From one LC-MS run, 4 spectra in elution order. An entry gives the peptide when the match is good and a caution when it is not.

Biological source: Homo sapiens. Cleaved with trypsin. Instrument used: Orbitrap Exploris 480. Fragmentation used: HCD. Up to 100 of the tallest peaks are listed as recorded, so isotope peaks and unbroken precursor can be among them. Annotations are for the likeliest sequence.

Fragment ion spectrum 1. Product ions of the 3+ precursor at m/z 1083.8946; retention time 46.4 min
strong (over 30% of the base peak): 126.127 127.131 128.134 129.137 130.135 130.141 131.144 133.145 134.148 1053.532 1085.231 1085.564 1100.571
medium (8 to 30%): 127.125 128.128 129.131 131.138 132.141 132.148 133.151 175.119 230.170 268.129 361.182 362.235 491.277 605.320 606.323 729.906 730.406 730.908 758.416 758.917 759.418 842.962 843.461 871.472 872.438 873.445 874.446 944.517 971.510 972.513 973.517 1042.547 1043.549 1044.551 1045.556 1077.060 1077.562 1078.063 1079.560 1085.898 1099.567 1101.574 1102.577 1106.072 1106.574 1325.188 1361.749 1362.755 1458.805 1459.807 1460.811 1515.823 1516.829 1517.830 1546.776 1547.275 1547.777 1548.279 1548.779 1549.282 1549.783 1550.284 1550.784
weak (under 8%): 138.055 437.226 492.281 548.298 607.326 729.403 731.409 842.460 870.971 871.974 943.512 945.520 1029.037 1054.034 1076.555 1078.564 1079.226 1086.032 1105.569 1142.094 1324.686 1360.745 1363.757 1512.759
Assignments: y1 at 175.119, y3 at 361.182, y10 at 1360.745, y11++ at 729.403, b1 at 362.235, b2 at 491.277, b3 at 548.298, b4 at 605.320, b7 at 872.438, b8 at 971.510, b9 at 1042.547, b10 at 1099.567, a8 at 943.512, int. GPP[Oxidation] at 268.129, reporter at 126.127, reporter at 127.125, reporter at 127.131, reporter at 128.128, reporter at 128.134, reporter at 129.131, reporter at 129.137, reporter at 130.135, reporter at 130.141, reporter at 131.138, reporter at 131.144, reporter at 132.141, reporter at 132.148, reporter at 133.145, reporter at 133.151, reporter at 134.148, b2 isotope at 492.281, b4 isotope at 606.323, b4 2nd isotope at 607.326, b9 isotope at 1043.549, b9 2nd isotope at 1044.551, b9 3rd isotope at 1045.556
Putative peptide: [TMTpro]-GEGGPP[Oxidation]GVAGPP[Oxidation]GGSGPAGPP[Oxidation]GP[Oxidation]QGVK[TMTpro]GER
Conf.: 0.65

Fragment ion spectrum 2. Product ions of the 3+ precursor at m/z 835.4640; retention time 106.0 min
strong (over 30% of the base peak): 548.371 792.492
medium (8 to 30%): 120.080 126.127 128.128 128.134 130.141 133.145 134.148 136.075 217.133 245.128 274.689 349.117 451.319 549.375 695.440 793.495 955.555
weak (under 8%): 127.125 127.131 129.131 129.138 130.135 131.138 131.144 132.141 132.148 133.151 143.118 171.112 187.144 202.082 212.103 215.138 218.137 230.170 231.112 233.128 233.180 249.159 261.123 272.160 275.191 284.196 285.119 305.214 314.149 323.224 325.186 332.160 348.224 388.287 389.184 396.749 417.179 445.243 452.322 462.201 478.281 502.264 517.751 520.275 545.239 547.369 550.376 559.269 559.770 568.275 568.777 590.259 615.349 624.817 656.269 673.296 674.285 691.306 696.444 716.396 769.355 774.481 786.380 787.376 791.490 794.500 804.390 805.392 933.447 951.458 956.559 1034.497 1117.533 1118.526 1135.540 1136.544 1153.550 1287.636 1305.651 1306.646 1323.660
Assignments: y1 at 451.319, y2 at 548.371, y2++ at 274.689, y3 at 695.440, y3++ at 348.224, y4 at 792.492, y4++ at 396.749, y5 at 955.555, y5++ at 478.281, b2 at 202.082, b3 at 349.117, b4 at 462.201, b5 at 590.259, b6 at 691.306, b7 at 804.390, b8 at 951.458, b10 at 1153.550, b12 at 1323.660, y4-H2O at 774.481, b3-CH4SO at 285.119, b6-H2O at 673.296, b6-NH3 at 674.285, b7-H2O at 786.380, b8-H2O at 933.447, b9-H2O at 1034.497, b10-H2O at 1135.540, b12-H2O at 1305.651, int. IG-CO at 143.118, int. IG at 171.112, int. TI-CO at 187.144, int. TI at 215.138, int. PF-CO at 217.133, int. YP-CO at 233.128, int. PF at 245.128, int. YP at 261.123, int. TIG at 272.160, int. IGL at 284.196, int. M[Oxidation]IQ at 389.184, imm. F at 120.080, imm. Y at 136.075, whole tag at 305.214, reporter at 126.127, reporter at 127.125, reporter at 127.131, reporter at 128.128, reporter at 128.134, reporter at 129.131, reporter at 129.138, reporter at 130.135, reporter at 130.141, reporter at 131.138, reporter at 131.144, reporter at 132.141, reporter at 132.148, reporter at 133.145, reporter at 133.151, reporter at 134.148, int. PF-CO isotope at 218.137, y2++ isotope at 275.191, y1 isotope at 452.322, y2 isotope at 549.375, y2 2nd isotope at 550.376, y3 isotope at 696.444, y4 isotope at 793.495, y4 2nd isotope at 794.500, b7 isotope at 805.392, y5 isotope at 956.559, b10-H2O isotope at 1136.544, b12-H2O isotope at 1306.646
Putative peptide: SNM[Oxidation]IQTIFTTIGLLYPFPK[TMTpro]
Conf.: 0.99
Error: -0.8 ppm
Cleavages seen: 14 of 18
From protein: Tenascin (TNC, P24821)
Protein's organism: Homo sapiens
Residues the ladder does not order: S1-N2, I11-G12

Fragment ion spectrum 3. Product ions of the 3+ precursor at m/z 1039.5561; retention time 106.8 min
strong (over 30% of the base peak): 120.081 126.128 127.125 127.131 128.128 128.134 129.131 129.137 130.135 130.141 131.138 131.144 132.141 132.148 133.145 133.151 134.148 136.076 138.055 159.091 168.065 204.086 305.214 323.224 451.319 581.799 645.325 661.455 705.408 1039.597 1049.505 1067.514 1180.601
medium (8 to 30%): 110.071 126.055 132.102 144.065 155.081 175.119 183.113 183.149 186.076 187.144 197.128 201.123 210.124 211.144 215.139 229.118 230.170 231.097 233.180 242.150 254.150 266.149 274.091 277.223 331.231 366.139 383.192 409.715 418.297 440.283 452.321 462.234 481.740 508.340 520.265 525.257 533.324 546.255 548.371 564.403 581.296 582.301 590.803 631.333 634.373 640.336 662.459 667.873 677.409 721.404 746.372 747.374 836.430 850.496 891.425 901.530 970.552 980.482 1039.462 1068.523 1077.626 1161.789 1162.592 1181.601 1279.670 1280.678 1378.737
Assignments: b2 at 533.324, b3 at 634.373, b4 at 721.404, b5 at 836.430, b7 at 980.482, b8 at 1067.514, b9 at 1180.601, b10 at 1279.670, b11 at 1378.737, b8-H2O at 1049.505, b9-H2O at 1162.592, imm. Y at 136.076, whole tag at 305.214, reporter at 126.128, reporter at 127.125, reporter at 127.131, reporter at 128.128, reporter at 128.134, reporter at 129.131, reporter at 129.137, reporter at 130.135, reporter at 130.141, reporter at 131.138, reporter at 131.144, reporter at 132.141, reporter at 132.148, reporter at 133.145, reporter at 133.151, reporter at 134.148, b8 isotope at 1068.523, b9 isotope at 1181.601, b10 isotope at 1280.678
Putative peptide: [TMTpro]-EVTSDSGSIVVSGLTPGVEYVYTIQVL
Conf.: 0.90
Error: -1.2 ppm
Cleavages seen: 9 of 26
From protein: Fibronectin (FN1, P02751)
Protein's organism: Homo sapiens
Specificity: one end was not made by the enzyme
Residues the ladder does not order: E1-V2, S6-G7, S12-L27

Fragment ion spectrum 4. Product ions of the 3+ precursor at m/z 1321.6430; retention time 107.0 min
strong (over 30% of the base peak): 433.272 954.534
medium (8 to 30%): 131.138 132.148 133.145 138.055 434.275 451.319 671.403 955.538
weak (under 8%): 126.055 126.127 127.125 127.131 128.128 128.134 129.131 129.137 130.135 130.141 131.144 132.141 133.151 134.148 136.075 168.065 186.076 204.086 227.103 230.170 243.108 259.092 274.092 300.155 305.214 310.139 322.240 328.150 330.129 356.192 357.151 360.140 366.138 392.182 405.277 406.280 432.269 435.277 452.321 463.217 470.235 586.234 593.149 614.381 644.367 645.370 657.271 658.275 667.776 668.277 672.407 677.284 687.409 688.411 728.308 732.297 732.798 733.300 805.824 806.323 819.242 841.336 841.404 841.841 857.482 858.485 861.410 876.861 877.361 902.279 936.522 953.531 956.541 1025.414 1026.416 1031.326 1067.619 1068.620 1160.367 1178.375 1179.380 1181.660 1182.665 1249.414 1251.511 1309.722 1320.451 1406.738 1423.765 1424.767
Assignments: y1 at 451.319, y2 at 614.381, y3 at 671.403, y4 at 857.482, y5 at 954.534, y6 at 1067.619, y7 at 1181.660, y8 at 1309.722, y9 at 1423.765, b1 at 433.272, b3 at 644.367, b6 at 1025.414, b8 at 1251.511, y9-NH3 at 1406.738, a1 at 405.277, int. PE at 227.103, int. NQ at 243.108, int. EE at 259.092, int. AID at 300.155, int. PET-H2O at 310.139, int. PET at 328.150, int. EEA at 330.129, int. INQ at 356.192, int. NQN at 357.151, int. ETE at 360.140, int. IDY at 392.182, int. AIDY at 463.217, int. INQN at 470.235, int. PETEE at 586.234, int. PNC[Trioxidation]DD at 593.149, int. PETEEA at 657.271, imm. Y at 136.075, whole tag at 305.214, reporter at 126.127, reporter at 127.125, reporter at 127.131, reporter at 128.128, reporter at 128.134, reporter at 129.131, reporter at 129.137, reporter at 130.135, reporter at 130.141, reporter at 131.138, reporter at 131.144, reporter at 132.141, reporter at 132.148, reporter at 133.145, reporter at 133.151, reporter at 134.148, a1 isotope at 406.280, b1 isotope at 434.275, b1 2nd isotope at 435.277, y1 isotope at 452.321, b3 isotope at 645.370, int. PETEEA isotope at 658.275, y3 isotope at 672.407, y4 isotope at 858.485, y5 isotope at 955.538, y5 2nd isotope at 956.541, b6 isotope at 1026.416, y6 isotope at 1068.620, y7 isotope at 1182.665, y9 isotope at 1424.767
Putative peptide: [TMTpro]-QPNC[Trioxidation]DDPETEEAALVAIDYINQNLPWGYK[TMTpro]
Conf.: 0.40